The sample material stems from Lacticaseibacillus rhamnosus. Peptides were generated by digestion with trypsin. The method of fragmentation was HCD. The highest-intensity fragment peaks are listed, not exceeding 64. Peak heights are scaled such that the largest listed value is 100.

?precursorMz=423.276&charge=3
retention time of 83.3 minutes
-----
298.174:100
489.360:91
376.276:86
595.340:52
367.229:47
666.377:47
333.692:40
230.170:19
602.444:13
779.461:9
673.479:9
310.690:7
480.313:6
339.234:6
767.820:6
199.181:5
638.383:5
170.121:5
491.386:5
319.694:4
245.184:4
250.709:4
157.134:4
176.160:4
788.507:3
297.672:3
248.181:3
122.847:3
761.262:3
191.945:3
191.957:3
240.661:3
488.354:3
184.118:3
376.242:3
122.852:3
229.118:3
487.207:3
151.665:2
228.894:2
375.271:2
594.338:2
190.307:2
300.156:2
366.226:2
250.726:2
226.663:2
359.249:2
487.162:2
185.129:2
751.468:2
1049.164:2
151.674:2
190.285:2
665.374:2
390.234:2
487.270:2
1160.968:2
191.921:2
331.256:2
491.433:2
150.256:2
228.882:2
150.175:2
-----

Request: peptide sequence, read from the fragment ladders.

Taking the precursor at m/z 423.276 with its charge of 3+, we get a neutral mass of 1266.806 Da.

y ions in order from the C-terminus, measured from water plus a proton (19.018):
y1 376.276: +357.258 = K(+229.16)
y2 489.360: +113.084 = L/I
y3 602.444: +113.084 = L/I
y4 673.479: +71.035 = A
y5 788.507: +115.028 = D
From the last y ion up to MH+: 479.31 = possibly H + L/I, after taking off the terminal +229.16

b-ion series, N-terminus onward, starting at 1.007 (a proton):
b1 367.229: +366.222 = H with the terminal +229.16
b2 480.313: +113.084 = L/I
b3 595.340: +115.027 = D
b4 666.377: +71.037 = A
b5 779.461: +113.084 = L/I
How far from the last b ion to MH+ minus water? 470.34 = possibly K(+229.16) + L/I

[+229.1629]-HLDALLK[+229.1629] matches; calculated mass 1266.807 Da. Caveat: nothing in these steps tells L from I.

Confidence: 99%
Assignments: 298.174 (b3^2), 489.360 (y2), 376.276 (y1), 595.340 (b3), 367.229 (b1), 666.377 (b4), 333.692 (b4^2), 230.170 (tag ion), 602.444 (y3), 779.461 (b5), 673.479 (y4), 480.313 (b2), 339.234 (a1), 638.383 (a4), 245.184 (y2^2), 157.134 (int(AL-CO)), 788.507 (y5), 240.661 (b2^2), 184.118 (b1^2), 229.118 (int(LD)), 300.156 (int(LDA)), 359.249 (y1-NH3), 185.129 (int(AL)), 751.468 (a5), 390.234 (b5^2)